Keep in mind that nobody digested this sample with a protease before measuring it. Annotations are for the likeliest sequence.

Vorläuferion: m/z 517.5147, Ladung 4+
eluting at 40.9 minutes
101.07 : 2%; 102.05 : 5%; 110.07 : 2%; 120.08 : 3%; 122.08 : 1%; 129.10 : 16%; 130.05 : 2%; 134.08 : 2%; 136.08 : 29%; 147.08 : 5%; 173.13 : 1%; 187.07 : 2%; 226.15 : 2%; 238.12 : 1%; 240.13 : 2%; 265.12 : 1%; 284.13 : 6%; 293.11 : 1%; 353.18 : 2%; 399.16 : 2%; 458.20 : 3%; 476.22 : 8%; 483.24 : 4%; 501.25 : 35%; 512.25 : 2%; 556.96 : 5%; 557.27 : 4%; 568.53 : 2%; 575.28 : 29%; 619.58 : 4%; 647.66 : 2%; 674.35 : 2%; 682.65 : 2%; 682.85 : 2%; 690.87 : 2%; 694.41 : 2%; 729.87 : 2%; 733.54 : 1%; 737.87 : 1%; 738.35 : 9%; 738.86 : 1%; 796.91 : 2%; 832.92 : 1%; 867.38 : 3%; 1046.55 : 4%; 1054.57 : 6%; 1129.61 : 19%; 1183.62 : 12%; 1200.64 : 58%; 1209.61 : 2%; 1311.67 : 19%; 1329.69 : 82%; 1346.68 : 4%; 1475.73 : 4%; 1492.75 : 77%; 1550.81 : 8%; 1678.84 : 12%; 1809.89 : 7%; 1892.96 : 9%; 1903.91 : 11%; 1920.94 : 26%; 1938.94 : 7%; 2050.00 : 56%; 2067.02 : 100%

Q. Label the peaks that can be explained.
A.
- y1+, 147.08
- y2+, 284.13
- y3+, 399.16
- y4+, 512.25
- y9+, 1129.61
- y10+, 1200.64
- y11+, 1329.69
- y12+, 1492.75
- y14+, 1678.84
- y15+, 1809.89
- y16+, 1938.94
- b4+, 476.22
- b5+, 575.28
- b6+, 738.35
- b7+, 867.38
- b14+++, 556.96
- b16+, 1920.94
- y1-NH3+, 130.05
- y10-NH3+, 1183.62
- y11-H2O+, 1311.67
- y12-NH3+, 1475.73
- y12-H2O++, 737.87
- b2-H2O+, 240.13
- b4-H2O+, 458.20
- b5-H2O+, 557.27
- b16-NH3+, 1903.91
- a16+, 1892.96
- prec+, 2067.02
- internal YE-CO, 265.12
- internal YE, 293.11
- imm(Q), 101.07
- imm(E), 102.05
- imm(H), 110.07
- imm(Y), 136.08

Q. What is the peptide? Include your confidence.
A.
* KEMSVYEAYRKGLIDHQ (firm)

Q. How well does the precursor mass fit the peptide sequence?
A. The error is +2.0 ppm relative to the theoretical m/z of 517.5137.

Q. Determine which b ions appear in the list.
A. b4, b5, b6, b7, b14 and b16.